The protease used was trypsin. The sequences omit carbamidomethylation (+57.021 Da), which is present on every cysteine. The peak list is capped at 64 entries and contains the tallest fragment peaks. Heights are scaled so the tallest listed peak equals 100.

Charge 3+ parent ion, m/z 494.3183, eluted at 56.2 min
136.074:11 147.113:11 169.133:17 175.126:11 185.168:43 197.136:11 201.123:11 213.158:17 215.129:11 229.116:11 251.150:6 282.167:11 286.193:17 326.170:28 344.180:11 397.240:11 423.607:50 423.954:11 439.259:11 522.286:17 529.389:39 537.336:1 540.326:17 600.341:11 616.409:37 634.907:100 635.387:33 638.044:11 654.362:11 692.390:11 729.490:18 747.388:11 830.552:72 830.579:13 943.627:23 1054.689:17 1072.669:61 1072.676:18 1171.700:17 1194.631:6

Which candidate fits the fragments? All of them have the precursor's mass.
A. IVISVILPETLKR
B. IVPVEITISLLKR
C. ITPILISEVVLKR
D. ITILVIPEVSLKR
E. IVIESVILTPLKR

B, which is IVPVEITISLLKR. Matches among the b and y ions: 2 for A, 8 for B, 0 for C, 0 for D and 2 for E.

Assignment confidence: 99%
Annotation: 185.168 -> a2, 201.123 -> int(IS), 213.158 -> b2, 229.116 -> int(VE), 286.193 -> y2-NH3, 326.170 -> int(PVE), 344.180 -> int(EIT), 529.389 -> y4, 616.409 -> y5, 634.907 -> y11(2+), 729.490 -> y6, 830.552 -> y7, 943.627 -> y8, 1072.676 -> y9